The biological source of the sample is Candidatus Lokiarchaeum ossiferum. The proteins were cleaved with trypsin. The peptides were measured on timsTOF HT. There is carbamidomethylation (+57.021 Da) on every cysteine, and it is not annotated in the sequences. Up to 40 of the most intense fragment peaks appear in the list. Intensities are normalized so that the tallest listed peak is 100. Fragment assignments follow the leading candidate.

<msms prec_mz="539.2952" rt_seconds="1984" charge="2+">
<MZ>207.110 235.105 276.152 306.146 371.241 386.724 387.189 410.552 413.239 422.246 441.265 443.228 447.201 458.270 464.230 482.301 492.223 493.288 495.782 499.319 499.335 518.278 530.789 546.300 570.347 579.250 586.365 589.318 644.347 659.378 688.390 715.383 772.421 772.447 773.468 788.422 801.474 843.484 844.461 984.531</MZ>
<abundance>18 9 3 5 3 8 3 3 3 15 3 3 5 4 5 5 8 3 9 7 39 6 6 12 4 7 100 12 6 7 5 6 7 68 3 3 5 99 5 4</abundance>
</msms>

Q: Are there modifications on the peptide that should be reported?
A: No, none.

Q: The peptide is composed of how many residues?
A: Number of residues: 9.

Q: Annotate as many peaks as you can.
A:
y4 499.335
y5 +S 586.365
y6 +W 772.447
y6^2+ 386.724
y7 +A 843.484
y7^2+ 422.246
y8^2+ +F 495.782
b2 +SF 235.105
b3 +A 306.146
b4 +W 492.223
b5 +S 579.250
y4-17 482.301
y7-18^2+ 413.239
a2 207.110
a4 464.230
parent-17^2+ 530.789

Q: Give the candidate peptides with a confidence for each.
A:
1) SFAWSPVRK - 99%